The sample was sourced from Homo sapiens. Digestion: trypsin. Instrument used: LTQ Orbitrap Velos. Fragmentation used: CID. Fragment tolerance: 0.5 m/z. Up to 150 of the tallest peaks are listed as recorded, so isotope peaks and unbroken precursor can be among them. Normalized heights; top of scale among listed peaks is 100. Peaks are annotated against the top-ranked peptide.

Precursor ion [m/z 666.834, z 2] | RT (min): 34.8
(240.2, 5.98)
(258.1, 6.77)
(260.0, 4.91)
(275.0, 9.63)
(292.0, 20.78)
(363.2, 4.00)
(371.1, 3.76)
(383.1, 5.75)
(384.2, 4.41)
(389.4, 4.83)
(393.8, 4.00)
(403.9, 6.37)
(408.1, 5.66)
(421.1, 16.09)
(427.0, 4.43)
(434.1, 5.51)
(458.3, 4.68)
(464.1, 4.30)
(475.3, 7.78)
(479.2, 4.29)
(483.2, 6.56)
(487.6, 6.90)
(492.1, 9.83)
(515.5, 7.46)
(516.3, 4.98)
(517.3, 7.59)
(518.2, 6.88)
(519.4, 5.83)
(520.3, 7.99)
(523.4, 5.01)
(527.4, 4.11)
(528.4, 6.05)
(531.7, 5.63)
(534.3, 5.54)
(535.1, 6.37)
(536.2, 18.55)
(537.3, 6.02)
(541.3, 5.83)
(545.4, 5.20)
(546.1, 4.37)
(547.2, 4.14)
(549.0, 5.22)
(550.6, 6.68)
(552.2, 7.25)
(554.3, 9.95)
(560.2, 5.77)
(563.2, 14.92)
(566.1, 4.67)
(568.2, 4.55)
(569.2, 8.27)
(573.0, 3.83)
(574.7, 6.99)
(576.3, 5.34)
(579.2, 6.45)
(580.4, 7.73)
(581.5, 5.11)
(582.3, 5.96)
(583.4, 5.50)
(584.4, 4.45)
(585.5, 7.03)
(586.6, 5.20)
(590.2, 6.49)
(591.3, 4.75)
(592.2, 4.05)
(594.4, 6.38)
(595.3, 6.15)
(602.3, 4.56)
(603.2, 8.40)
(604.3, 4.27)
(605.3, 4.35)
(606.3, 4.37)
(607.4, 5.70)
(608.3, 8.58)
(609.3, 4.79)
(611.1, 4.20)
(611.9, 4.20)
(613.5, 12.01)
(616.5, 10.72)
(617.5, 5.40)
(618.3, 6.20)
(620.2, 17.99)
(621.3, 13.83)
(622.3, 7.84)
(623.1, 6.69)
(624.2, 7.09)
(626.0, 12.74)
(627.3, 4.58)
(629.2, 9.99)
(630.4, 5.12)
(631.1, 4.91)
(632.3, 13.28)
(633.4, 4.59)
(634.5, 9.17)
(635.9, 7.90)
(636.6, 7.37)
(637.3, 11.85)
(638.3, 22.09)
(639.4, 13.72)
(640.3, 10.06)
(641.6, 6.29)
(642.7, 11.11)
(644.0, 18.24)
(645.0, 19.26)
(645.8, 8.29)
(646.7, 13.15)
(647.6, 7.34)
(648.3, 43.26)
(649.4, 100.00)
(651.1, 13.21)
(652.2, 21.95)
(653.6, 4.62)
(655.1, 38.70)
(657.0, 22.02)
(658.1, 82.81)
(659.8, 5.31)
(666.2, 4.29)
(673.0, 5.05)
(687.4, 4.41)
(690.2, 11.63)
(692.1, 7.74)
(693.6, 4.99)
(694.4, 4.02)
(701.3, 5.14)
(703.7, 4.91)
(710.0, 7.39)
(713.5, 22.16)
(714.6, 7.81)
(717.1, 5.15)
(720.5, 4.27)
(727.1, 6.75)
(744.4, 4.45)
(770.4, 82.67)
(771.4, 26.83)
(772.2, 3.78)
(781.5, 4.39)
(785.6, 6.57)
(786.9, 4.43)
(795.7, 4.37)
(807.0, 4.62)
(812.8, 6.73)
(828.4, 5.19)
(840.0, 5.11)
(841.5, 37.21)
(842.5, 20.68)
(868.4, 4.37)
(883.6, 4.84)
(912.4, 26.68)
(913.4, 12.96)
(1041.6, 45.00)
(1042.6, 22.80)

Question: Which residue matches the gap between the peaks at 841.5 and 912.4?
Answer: The residue mass of alanine (A) is 71.0, which matches the gap of 70.9.

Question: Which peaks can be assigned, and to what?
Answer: 616.5 y5; 713.5 y6; 770.4 y7; 841.5 y8; 912.4 y9; 1041.6 y10; 292.0 b2; 421.1 b3; 492.1 b4; 563.2 b5; 620.2 b6; 275.0 b2-NH3; 603.2 b6-NH3; 828.4 b8-NH3; 658.1 precursor-H2O++; 604.3 b6-NH3 13C; 617.5 y5 13C; 714.6 y6 13C; 771.4 y7 13C; 842.5 y8 13C; 913.4 y9 13C; 1042.6 y10 13C

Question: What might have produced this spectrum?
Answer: YQEAAGPQEALR [confident]

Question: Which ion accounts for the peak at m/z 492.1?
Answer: Assignment for m/z 492.1: b4, i.e. the first 4 residues (YQEA), charge 1+.